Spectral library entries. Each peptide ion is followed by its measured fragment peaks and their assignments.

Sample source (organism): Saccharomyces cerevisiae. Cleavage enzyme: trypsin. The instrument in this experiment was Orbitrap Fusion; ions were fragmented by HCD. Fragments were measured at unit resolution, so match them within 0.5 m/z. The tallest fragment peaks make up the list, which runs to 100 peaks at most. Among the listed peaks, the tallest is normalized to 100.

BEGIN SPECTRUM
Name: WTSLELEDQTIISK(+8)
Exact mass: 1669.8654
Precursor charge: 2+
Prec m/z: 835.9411
# m/z, Intensity, label
120.0, 43, 
130.0, 36, 
132.1, 12, 
136.0, 35, 
137.0, 31, 
155.0, 21, y1
159.0, 100, 
170.0, 27, 
173.1, 40, 
183.0, 14, 
185.1, 18, 
187.1, 19, 
199.1, 32, 
200.2, 19, 
201.1, 28, 
211.0, 31, 
215.1, 33, 
216.1, 17, 
217.1, 16, 
219.1, 25, 
224.1, 13, y2-H2O
227.1, 16, 
228.1, 12, 
229.1, 12, 
235.1, 12, 
242.1, 79, y2
243.1, 31, 
245.0, 11, 
260.1, 38, a2
270.1, 17, b2-H2O
271.1, 26, 
284.1, 18, 
288.1, 44, b2
312.2, 34, 
327.1, 19, 
330.2, 21, 
331.1, 13, 
339.1, 17, 
340.1, 14, 
355.3, 44, y3
356.2, 14, y3+i
357.1, 77, b3-H2O
358.0, 21, b3-H2O+i
371.2, 12, 
375.0, 13, b3
391.2, 20, 
431.2, 13, 
442.2, 12, 
443.1, 13, 
444.2, 12, 
453.1, 15, 
458.2, 18, 
468.3, 23, y4
469.2, 12, 
470.2, 17, b4-H2O
471.2, 14, 
484.1, 17, 
486.2, 12, 
488.3, 17, b4
490.2, 15, 
498.3, 11, 
554.3, 14, 
555.3, 13, 
561.4, 32, 
562.5, 11, 
569.3, 28, y5
587.2, 17, 
593.5, 12, 
599.3, 12, b5-H2O
600.2, 19, 
617.3, 15, b5
634.3, 13, 
646.2, 22, 
652.9, 19, 
662.7, 16, 
663.3, 16, 
680.3, 12, 
683.3, 11, 
697.3, 12, y6
698.3, 22, 
702.4, 12, a6
719.4, 11, 
724.4, 12, 
812.4, 43, y7
813.3, 26, y7+i
817.4, 12, 
818.4, 12, 
826.7, 12, 
831.6, 18, 
923.5, 23, y8-H2O
924.5, 20, 
925.4, 12, 
940.5, 18, 
941.5, 49, y8
942.5, 27, y8+i
994.5, 17, 
1054.5, 62, y9
1055.6, 34, y9+i
1131.1, 14, 
1183.6, 20, y10
END SPECTRUM
Reliability: 99%

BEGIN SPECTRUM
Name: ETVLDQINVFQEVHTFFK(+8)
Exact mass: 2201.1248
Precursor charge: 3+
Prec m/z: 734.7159
# m/z, Intensity, label
120.1, 21, Imm-F
136.0, 33, 
137.1, 18, 
155.1, 22, y1
159.0, 13, 
173.1, 17, 
183.1, 34, 
185.1, 32, 
186.2, 20, 
187.1, 12, 
195.0, 11, 
201.1, 14, 
203.0, 15, a2
211.1, 31, 
213.0, 47, b2-H2O
214.0, 23, 
215.1, 10, 
221.1, 10, 
227.0, 9, 
228.1, 13, 
229.1, 15, 
231.2, 15, b2
244.1, 34, 
256.1, 24, 
268.1, 14, 
284.1, 11, 
294.1, 21, 
302.1, 17, y2 or a3
312.1, 38, b3-H2O
313.1, 12, 
318.1, 20, 
324.1, 15, 
328.2, 11, 
330.1, 17, b3
353.1, 12, 
357.1, 26, 
358.1, 12, 
369.2, 18, 
381.3, 11, 
403.2, 34, 
404.1, 13, 
431.2, 18, 
443.1, 11, b4
457.2, 14, 
471.2, 14, 
484.2, 18, 
485.2, 10, 
499.3, 14, 
516.3, 25, 
517.1, 10, 
540.2, 11, b5-H2O
544.2, 18, 
545.2, 15, 
550.3, 19, y4
556.3, 9, 
573.5, 12, 
597.3, 19, 
613.3, 12, 
624.6, 100, 
625.5, 12, 
643.3, 14, 
652.5, 11, 
669.3, 14, b6-NH3 or y5-H2O
683.4, 15, 
687.4, 21, y5
694.4, 10, 
702.2, 18, 
703.0, 14, 
710.4, 15, 
711.4, 10, 
715.4, 10, 
725.9, 10, 
758.7, 11, 
759.6, 17, 
765.6, 10, 
768.4, 11, 
786.3, 14, y6
814.2, 20, 
814.8, 10, 
823.1, 16, y13²⁺
825.5, 40, 
826.4, 30, 
827.4, 11, 
871.7, 10, 
880.6, 39, y14²⁺
881.5, 22, 
915.4, 18, y7
924.5, 82, 
925.5, 60, 
926.6, 10, 
928.7, 11, 
936.9, 17, 
937.6, 25, 
987.0, 11, 
987.9, 11, 
1037.6, 60, 
1038.6, 38, 
1039.6, 15, 
1043.5, 12, y8
1044.4, 10, 
END SPECTRUM
Reliability: 99%